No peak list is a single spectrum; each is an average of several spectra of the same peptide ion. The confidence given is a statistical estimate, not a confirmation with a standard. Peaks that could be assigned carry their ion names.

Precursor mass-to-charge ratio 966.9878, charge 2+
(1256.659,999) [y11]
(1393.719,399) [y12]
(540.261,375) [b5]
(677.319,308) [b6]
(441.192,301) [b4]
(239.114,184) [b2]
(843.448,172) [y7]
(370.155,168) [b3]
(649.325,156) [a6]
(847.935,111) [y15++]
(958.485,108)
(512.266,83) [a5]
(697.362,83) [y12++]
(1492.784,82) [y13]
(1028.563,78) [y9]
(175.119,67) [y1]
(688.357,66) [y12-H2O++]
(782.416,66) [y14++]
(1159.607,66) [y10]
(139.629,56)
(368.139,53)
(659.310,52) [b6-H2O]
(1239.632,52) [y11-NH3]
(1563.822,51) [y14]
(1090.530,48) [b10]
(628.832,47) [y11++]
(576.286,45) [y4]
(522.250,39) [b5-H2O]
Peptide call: THMAVHPMGKPAVTHYR
ID confidence: 99%
Modifications: none
Elemental formula: C85H133N27O21S2
Cleavages seen: 10 of 16
Source protein: Ribosomal large subunit pseudouridine synthase D (rluD, P33643)
Residues: 197-213
Residues whose order the peaks leave open: T1-H2, G9-K10, P11-V13, T14-Y16

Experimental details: The sample was taken from Escherichia coli. The spectra were recorded with HCD fragmentation.